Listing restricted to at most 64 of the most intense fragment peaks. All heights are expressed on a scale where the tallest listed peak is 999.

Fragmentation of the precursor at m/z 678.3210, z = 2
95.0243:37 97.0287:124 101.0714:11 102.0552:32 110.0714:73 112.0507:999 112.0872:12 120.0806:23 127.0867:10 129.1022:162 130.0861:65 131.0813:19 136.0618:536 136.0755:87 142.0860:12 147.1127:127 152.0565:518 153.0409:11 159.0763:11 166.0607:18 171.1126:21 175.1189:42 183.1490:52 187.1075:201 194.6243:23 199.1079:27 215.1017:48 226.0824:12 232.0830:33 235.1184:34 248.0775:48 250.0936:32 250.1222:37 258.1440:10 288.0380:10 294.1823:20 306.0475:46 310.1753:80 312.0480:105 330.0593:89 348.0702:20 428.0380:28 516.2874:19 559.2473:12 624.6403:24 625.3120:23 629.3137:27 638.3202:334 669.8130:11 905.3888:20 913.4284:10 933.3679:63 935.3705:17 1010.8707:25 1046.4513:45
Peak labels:
- 147.1127: y_1
- 310.1753: y_2
- 559.2473: b_5
- 933.3679: b_8
- 1046.4513: b_9
- 129.1022: y_1-H2O
- 130.0861: y_1-NH3
- 669.8130: parent-NH3 2+
- 102.0552: imm(E)
- 112.0872: imm(R-NH3)
- 136.0755: imm(Y)
Candidate: RTGEDMNEIYK
Posterior probability: 0.90
Modifications: none
Theoretical neutral mass: 1354.6187 Da
Precursor error: +6.4 ppm
Share of listed intensity explained: 15%
Cleavages seen: 4 of 10
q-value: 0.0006
From protein: L-serine dehydratase (CCNA_03206, A0A0H3CB11)
Organism: Caulobacter vibrioides
Residues the ladder does not order: R1-D5, M6-E8

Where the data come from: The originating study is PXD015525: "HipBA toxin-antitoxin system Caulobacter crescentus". The analysed material came from Caulobacter vibrioides NA1000. Cells lysed by pressure disruption, TCA/acetone protein precipitation, Lys-C/trypsin digestion, SCX fractionation, Fe-IMAC phosphopeptide enrichment; nano-LC C18 reversed phase, Q Exactive data-dependent MS/MS, positive mode. Conditions of this sample: strain: NA1000; material: cells; genotype: wild type; time: exponential phase; medium: PYE; extract: SCX fraction, IMAC phosphopeptide enrichment. Peptides were produced with trypsin as the protease. Instrument and fragmentation method: Q Exactive, HCD.